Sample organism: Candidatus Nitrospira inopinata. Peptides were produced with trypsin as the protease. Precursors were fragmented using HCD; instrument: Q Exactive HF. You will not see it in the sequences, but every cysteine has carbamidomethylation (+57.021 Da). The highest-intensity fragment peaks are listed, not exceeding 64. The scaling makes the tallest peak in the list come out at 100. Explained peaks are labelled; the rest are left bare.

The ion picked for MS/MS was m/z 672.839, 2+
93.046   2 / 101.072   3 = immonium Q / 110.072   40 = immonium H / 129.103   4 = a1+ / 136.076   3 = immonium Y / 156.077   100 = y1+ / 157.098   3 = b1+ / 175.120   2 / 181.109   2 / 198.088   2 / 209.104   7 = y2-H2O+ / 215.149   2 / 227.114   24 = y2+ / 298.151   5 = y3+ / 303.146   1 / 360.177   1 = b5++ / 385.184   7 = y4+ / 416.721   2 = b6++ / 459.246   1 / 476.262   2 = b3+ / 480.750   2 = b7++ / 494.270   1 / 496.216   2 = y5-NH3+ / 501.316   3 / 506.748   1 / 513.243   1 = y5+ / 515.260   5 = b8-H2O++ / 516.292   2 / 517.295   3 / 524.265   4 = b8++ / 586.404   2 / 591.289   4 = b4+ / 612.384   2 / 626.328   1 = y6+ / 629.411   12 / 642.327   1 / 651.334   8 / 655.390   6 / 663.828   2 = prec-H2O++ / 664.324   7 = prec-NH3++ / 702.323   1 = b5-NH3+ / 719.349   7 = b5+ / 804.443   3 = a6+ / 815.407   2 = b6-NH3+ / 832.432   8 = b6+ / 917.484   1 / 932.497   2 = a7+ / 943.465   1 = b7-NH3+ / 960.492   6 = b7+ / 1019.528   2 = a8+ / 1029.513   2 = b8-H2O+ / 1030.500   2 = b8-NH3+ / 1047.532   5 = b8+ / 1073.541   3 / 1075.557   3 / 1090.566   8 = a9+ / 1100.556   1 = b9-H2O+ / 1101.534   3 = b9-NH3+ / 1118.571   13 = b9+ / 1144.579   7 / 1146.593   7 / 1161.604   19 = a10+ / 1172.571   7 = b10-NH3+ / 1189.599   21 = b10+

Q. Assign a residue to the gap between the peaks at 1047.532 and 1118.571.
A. Between the peaks lies a gap of 71.039, matching alanine (A), for which the residue mass is 71.037.

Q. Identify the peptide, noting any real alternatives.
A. {"[Carbamyl]-LYRDQLQSAAH": "90%"}

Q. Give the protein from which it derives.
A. DUF465 domain-containing protein (NITINOP_2798, A0A0S4KX20), residues 69 to 79.

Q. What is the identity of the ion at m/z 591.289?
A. mz=591.289; ion=b4+; description=the first 4 residues (LYRD), charge 1+

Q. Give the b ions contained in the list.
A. b1, b3, b4, b5, b6, b7, b8, b9 and b10.

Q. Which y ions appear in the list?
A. y1, y2, y3, y4, y5 and y6.